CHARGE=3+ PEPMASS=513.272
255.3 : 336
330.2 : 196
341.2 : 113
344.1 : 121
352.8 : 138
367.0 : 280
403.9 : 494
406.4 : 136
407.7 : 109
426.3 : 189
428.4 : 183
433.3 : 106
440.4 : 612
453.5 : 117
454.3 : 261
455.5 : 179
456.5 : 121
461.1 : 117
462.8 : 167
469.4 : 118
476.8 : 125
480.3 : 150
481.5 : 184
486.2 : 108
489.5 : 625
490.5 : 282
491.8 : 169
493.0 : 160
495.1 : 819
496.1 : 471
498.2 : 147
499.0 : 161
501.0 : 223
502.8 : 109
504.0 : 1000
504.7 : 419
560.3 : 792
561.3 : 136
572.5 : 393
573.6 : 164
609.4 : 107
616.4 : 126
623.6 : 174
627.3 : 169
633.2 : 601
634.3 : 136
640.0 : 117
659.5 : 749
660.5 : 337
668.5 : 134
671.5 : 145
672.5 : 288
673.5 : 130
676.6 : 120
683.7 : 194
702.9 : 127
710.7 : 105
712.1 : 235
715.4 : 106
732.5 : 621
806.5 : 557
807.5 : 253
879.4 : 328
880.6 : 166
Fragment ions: 330.2 [y6++]; 367.0 [b6++]; 403.9 [y7++]; 440.4 [b7++]; 453.5 [y8++]; 489.5 [y4]; 560.3 [y5]; 561.3 [y5 M+1]; 633.2 [b5]; 634.3 [b5 M+1]; 640.0 [b11++]; 659.5 [y6]; 660.5 [y6 M+1]; 732.5 [b6]; 806.5 [y7]; 807.5 [y7 M+1]; 879.4 [b7]; 880.6 [b7 M+1]
Peptide matches:
#1 LYNNQVFVADNIK, 0.90
Mods: none
Formula: C70H108N18O21
Calculated mass: 1536.7936 Da
Explained intensity: 42%
Backbone bonds with an ion: 6 of 12
Precursor neutral mass: 1536.794 Da

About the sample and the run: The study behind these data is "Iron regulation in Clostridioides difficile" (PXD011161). Species of origin: Clostridioides difficile 050-P50-2011. Sample details: material: cells (cytoplasmic proteome); genotype: wild type; treatment: high iron; dose: 15 µM iron; time: exponential growth phase; medium: Clostridium difficile minimal medium (CDMM). Proteins were cut into peptides with trypsin. Spectra were acquired by CID fragmentation; the instrument was LTQ Orbitrap Elite. Fragment m/z values are accurate only to about 0.5.